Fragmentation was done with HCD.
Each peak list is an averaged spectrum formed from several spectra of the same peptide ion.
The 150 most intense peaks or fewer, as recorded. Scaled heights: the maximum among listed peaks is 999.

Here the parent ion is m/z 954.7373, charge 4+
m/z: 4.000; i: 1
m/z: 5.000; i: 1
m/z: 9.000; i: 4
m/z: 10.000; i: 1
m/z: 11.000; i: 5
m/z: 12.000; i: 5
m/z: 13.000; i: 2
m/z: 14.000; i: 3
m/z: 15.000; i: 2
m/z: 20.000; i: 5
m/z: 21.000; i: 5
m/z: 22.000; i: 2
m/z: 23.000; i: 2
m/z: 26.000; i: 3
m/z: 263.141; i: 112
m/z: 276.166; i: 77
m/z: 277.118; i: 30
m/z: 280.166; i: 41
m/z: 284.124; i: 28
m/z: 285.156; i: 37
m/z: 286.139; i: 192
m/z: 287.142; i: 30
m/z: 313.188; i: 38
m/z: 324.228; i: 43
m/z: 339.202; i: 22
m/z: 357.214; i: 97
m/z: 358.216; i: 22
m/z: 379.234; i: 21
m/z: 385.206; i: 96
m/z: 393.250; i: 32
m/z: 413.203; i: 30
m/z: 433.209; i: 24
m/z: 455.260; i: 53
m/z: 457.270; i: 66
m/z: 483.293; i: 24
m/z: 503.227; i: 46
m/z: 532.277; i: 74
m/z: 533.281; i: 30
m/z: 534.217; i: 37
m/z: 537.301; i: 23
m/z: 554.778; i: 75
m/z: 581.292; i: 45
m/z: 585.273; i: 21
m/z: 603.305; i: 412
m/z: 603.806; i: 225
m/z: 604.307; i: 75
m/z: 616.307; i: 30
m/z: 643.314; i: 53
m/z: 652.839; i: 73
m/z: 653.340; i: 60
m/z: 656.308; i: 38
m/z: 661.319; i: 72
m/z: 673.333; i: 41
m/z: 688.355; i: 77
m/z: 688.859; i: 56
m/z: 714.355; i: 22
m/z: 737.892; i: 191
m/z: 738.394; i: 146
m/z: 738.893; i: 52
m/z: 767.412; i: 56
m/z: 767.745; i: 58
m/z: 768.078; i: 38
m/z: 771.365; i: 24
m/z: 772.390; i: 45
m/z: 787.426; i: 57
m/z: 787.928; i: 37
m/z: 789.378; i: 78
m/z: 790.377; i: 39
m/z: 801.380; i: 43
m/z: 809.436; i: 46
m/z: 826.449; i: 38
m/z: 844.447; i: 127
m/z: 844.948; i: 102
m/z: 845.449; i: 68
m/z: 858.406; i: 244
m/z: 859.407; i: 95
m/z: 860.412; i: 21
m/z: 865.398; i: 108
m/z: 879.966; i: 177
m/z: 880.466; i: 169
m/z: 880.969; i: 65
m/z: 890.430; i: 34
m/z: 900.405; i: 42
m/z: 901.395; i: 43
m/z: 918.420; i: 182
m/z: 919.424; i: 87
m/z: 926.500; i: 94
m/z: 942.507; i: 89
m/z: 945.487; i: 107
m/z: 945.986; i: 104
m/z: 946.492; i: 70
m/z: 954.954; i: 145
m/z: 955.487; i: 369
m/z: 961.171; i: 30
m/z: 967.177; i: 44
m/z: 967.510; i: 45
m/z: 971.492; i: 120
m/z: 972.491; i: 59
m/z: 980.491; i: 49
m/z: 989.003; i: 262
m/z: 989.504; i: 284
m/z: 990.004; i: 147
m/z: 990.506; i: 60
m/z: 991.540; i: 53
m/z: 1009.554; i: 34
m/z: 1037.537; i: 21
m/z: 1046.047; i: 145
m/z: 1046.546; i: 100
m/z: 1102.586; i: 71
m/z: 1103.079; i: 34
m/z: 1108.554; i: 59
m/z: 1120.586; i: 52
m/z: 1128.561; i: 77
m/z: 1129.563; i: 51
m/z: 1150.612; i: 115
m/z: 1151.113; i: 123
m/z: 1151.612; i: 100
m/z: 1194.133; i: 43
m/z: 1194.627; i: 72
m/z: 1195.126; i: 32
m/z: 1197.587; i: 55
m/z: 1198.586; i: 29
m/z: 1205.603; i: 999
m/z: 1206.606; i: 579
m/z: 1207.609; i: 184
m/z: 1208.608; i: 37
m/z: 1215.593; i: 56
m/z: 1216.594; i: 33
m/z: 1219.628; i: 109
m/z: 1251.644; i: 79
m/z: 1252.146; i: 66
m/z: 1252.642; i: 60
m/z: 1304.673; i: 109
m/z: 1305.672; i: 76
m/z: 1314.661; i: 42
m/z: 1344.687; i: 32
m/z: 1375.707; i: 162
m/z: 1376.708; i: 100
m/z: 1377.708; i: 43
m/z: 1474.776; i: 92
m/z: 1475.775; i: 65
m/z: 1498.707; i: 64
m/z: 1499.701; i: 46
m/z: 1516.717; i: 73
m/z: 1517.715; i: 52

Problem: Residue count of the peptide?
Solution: A total of 36 residues.

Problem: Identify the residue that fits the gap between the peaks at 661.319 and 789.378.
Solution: Gap of 128.059 observed, consistent with residue mass 128.059 for glutamine (Q).

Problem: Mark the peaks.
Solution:
276.166  y2
643.314  y5
714.355  y6
801.380  y7
858.406  y8
971.492  y9
1108.554  y10
554.778  y10(2+)
1205.603  y11
603.305  y11(2+)
1304.673  y12
652.839  y12(2+)
1375.707  y13
688.355  y13(2+)
1474.776  y14
737.892  y14(2+)
787.426  y15(2+)
844.447  y16(2+)
879.966  y17(2+)
945.487  y18(2+)
989.003  y19(2+)
1150.612  y22(2+)
767.412  y22(3+)
1194.133  y23(2+)
1251.644  y24(2+)
1344.687  y26(2+)
286.139  b3
385.206  b4
532.277  b5
661.319  b6
789.378  b7
918.420  b8
1128.561  b10
1215.593  b11
1314.661  b12
1516.717  b14
980.491  y19-NH3(2+)
771.365  b7-H2O
900.405  b8-H2O
901.395  b8-NH3
1197.587  b11-H2O
1498.707  b14-H2O
357.214  a4
890.430  a8
277.118  int FE
285.156  int ANV
313.188  int NVV
324.228  int PLL
413.203  int DSPL
534.217  int FEQE
287.142  b3 13C
358.216  a4 13C
533.281  b5 13C
603.806  y11(2+) 13C
604.307  y11(2+) 13C2
653.340  y12(2+) 13C
688.859  y13(2+) 13C
738.394  y14(2+) 13C
738.893  y14(2+) 13C2
767.745  y22(3+) 13C
768.078  y22(3+) 13C2
787.928  y15(2+) 13C
790.377  b7 13C
844.948  y16(2+) 13C
845.449  y16(2+) 13C2
859.407  y8 13C
860.412  y8 13C2
880.466  y17(2+) 13C
880.969  y17(2+) 13C2
919.424  b8 13C
945.986  y18(2+) 13C
946.492  y18(2+) 13C2
972.491  y9 13C
989.504  y19(2+) 13C
990.004  y19(2+) 13C2
990.506  y19(2+) 13C3
1129.563  b10 13C
1151.113  y22(2+) 13C
1151.612  y22(2+) 13C2
1194.627  y23(2+) 13C
1195.126  y23(2+) 13C2
1198.586  b11-H2O 13C
1206.606  y11 13C
1207.609  y11 13C2
1208.608  y11 13C3
1216.594  b11 13C
1252.146  y24(2+) 13C
1252.642  y24(2+) 13C2
1305.672  y12 13C
1376.708  y13 13C
1377.708  y13 13C2
1475.775  y14 13C
1499.701  b14-H2O 13C
1517.715  b14 13C

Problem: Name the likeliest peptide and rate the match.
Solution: GLDVFEQEPLSVDSPLLSMANVVAVPHIGSATHETR
ID confidence: almost certain